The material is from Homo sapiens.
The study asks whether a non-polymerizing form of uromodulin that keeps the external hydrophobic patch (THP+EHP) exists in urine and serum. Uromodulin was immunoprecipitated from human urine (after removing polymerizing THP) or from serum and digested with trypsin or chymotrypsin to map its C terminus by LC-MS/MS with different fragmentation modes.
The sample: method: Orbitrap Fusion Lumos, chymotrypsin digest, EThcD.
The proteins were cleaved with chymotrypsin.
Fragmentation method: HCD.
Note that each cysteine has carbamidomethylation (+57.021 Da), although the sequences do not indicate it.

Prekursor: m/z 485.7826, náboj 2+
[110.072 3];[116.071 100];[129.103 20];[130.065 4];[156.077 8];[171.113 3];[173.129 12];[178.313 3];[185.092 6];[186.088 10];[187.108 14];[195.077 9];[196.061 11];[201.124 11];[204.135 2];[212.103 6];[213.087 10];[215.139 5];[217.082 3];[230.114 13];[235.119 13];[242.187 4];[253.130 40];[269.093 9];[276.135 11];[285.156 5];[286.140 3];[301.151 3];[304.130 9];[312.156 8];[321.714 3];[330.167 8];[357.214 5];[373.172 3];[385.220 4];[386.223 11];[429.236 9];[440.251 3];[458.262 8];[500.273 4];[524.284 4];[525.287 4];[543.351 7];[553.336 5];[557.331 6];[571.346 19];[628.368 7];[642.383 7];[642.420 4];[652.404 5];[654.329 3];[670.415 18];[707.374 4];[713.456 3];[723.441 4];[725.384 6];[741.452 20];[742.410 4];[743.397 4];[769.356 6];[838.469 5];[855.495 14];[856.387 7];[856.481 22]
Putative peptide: IKDTIVANP - 99%
Monoisotopic mass: 969.5495 Da; Error: +1.2 ppm; Explained intensity: 51%; Bond coverage: 7 of 8; Protein: Prostate-specific antigen (KLK3, P07288); Protein positions: 253-261; Precursor neutral mass: 969.551 Da; Residues the ladder does not order: I1-K2
What each peak is: y1 116.071 | int(VA) 171.113 | int(AN) 186.088 | y2-18 212.103 | y2-17 213.087 | int(TI) 215.139 | int(DT) 217.082 | y2 230.114 | b2 242.187 | int(VAN) 285.156 | y3 301.151 | int(DTI-18) 312.156 | int(DTI) 330.167 | b3 357.214 | int(DTIV) 429.236 | b4-18 440.251 | b4 458.262 | a5 543.351 | b5-18 553.336 | b5 571.346 | a6 642.420 | b6-18 652.404 | b6 670.415 | a7 713.456 | b7-18 723.441 | b7 741.452 | b8-17 838.469 | b8 855.495